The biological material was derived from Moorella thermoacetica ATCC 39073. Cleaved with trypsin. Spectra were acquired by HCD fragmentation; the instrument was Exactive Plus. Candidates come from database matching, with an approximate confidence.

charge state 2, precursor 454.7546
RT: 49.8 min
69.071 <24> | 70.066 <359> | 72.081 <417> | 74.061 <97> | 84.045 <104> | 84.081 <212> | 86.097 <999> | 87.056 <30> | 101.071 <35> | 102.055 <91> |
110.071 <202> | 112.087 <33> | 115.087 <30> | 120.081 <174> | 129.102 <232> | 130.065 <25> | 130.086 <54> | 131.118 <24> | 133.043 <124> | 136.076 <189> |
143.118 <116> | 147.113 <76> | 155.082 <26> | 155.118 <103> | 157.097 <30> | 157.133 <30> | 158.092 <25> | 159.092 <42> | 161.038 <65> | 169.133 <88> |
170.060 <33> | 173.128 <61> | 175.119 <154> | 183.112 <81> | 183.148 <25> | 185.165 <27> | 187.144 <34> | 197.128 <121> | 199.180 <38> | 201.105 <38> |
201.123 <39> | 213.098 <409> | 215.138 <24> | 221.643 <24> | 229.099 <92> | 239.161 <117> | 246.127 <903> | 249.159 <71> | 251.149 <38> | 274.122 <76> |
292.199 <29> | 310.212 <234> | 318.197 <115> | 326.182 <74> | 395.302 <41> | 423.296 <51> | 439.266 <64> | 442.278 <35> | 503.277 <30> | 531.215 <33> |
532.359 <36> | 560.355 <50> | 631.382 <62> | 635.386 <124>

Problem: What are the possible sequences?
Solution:
#1 C(+57.02)LPVLIHG, probability 0.98

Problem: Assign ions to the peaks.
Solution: 86.097 (imm L/I), 246.127 (a2+), 72.081 (imm V), 213.098 (y2+), 70.066 (imm P), 310.212 (int LPV), 110.071 (imm H), 635.386 (y6+), 133.043 (a1+), 197.128 (int PV), 318.197 (y6++), 169.133 (int PV-CO), 274.122 (b2+), 326.182 (y3+), 439.266 (y4+), 423.296 (int LPVL), 560.355 (int PVLIH), 251.149 (int IH)

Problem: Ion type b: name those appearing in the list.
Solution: b2.

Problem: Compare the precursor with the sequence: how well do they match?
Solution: The calculated value is m/z 454.7548, and the resulting error is -0.3 ppm.